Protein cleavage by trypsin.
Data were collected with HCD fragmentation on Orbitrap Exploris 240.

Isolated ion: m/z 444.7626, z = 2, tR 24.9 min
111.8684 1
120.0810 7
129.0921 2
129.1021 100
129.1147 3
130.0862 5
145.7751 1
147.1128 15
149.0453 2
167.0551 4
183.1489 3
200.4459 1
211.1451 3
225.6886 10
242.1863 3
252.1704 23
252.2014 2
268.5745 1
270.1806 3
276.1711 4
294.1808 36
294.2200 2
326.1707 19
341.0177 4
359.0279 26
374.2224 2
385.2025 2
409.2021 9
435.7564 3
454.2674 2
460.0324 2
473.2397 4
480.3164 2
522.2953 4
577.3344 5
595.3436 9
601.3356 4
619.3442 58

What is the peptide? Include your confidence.
AVVPLDFK (prob. 0.99)

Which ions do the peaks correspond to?
| m/z | ion |
|---|---|
| 120.0810 | Imm-F |
| 129.1021 | y1-H2O |
| 130.0862 | y1-NH3 |
| 147.1128 | y1 |
| 183.1489 | PL-CO internal |
| 211.1451 | PL internal |
| 242.1863 | a3 |
| 252.1704 | b3-H2O |
| 270.1806 | b3 |
| 276.1711 | y2-H2O |
| 294.1808 | y2 |
| 326.1707 | PLD internal |
| 435.7564 | prec-H2O++ |
| 473.2397 | PLDF internal |
| 480.3164 | b5 |
| 522.2953 | y4 |
| 577.3344 | b6-H2O |
| 595.3436 | b6 |
| 601.3356 | y5-H2O |
| 619.3442 | y5 |